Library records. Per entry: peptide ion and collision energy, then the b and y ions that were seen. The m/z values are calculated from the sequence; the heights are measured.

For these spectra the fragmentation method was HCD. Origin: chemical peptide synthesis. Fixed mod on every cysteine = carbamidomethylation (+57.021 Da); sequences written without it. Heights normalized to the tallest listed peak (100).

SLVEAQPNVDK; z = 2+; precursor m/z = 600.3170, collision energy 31
147.11 27 y1
201.12 100 b2
300.19 21 b3
429.23 11 b4
500.26 49 y9^2
572.30 78 y5
700.36 16 y6
771.40 66 y7
900.44 98 y8
999.51 75 y9

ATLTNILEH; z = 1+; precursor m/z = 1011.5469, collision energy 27
156.08 43 y1
173.09 2 b2
285.12 34 y2
286.18 3 b3
387.22 10 b4
398.20 97 y3
501.27 38 b5
511.29 32 y4
614.35 100 b6
625.33 36 y5
726.38 37 y6
727.43 37 b7
839.46 33 y7
856.48 37 b8
940.51 3 y8

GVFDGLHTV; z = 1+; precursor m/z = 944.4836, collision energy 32
157.10 2 b2
219.13 7 y2
304.17 3 b3
356.19 100 y3
419.19 5 b4
469.28 5 y4
476.21 10 b5
526.30 28 y5
589.30 13 b6
641.33 12 y6
726.36 67 b7
788.39 13 y7
827.40 41 b8

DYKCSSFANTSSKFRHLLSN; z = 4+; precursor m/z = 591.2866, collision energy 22
133.06 96 y1
220.09 21 y2
371.15 15 b6^2
444.68 14 b7^2
480.20 23 b8^2
492.26 18 y13^3
541.29 35 y14^3
551.31 13 y9^2
583.32 23 y5
594.83 30 y10^2
645.35 34 y11^2
695.35 41 y18^3
702.37 100 y12^2
715.02 61 b18^3
737.89 93 y13^2
741.29 28 b6
744.03 38 b19^3
811.43 42 y14^2